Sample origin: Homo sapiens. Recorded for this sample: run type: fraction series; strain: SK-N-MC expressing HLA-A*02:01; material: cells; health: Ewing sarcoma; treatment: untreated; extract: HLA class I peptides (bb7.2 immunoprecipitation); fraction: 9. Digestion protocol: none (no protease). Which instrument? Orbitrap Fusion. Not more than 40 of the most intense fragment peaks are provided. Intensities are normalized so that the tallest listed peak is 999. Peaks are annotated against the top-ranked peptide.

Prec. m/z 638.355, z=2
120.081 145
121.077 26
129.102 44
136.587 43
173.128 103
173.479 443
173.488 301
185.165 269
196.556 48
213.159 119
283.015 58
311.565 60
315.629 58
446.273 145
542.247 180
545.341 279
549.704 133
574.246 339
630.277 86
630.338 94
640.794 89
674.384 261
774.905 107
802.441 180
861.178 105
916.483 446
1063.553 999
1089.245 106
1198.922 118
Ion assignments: immonium F = 120.08; a(2) = 185.17; b(2) = 213.16; y(4) = 446.27; y(5) = 545.34; y(6) = 674.38; y(7) = 802.44; y(8) = 916.48; y(9) = 1063.55
Potential peptides:
1. VIFNQEVISRA (near certain)
Modified residues: none
Calculated mass: 1274.6983 Da
Matched intensity: 53%
Bond coverage: 6 of 10
Taxon: Homo sapiens